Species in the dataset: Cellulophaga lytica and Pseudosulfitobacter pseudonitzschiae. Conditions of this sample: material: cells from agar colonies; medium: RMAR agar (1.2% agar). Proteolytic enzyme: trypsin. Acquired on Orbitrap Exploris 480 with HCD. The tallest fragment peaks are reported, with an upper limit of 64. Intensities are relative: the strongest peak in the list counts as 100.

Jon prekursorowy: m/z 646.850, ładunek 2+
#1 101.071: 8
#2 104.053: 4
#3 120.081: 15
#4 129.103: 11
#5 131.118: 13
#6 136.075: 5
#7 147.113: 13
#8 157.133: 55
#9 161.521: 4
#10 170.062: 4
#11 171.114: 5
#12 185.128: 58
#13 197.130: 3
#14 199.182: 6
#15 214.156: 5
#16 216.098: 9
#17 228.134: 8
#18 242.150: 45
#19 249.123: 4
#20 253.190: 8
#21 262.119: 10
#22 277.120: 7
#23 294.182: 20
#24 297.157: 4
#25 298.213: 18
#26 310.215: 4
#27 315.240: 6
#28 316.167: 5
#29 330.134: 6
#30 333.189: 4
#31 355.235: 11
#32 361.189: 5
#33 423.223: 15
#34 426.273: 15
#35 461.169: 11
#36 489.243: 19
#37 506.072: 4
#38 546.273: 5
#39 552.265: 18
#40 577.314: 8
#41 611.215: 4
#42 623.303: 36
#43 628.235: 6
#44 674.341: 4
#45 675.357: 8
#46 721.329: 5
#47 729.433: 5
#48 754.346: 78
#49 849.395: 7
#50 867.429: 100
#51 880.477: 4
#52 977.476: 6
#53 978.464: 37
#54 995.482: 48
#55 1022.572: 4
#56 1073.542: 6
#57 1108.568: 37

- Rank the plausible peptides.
  1. ALLQIMAEEFK: 0.99

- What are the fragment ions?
  147.113 y1 +K; 294.182 y2 +F; 423.223 y3 +E; 552.265 y4 +E; 623.303 y5 +A; 754.346 y6 +M; 867.429 y7 +I; 995.482 y8 +Q; 1108.568 y9 +L; 185.128 b2 +AL; 298.213 b3 +L; 426.273 b4 +Q; 129.103 y1-H2O; 977.476 y8-H2O; 978.464 y8-NH3; 489.243 y8-H2O++; 546.273 y9-NH3++; 157.133 a2; 214.156 int LQ-CO; 242.150 int LQ; 249.123 int EF-CO; 277.120 int EF; 316.167 int IMA; 355.235 int LLQ; 461.169 int MAEE; 101.071 immonium Q; 104.053 immonium M; 120.081 immonium F

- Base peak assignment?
  The peak at m/z 867.429 comes from y7, that is, the last 7 residues (IMAEEFK), charge 1+.

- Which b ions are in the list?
  b2, b3 and b4.

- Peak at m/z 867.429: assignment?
  At m/z 867.429 the ion is y7, which denotes the last 7 residues (IMAEEFK), charge 1+.

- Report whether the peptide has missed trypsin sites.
  Zero missed sites.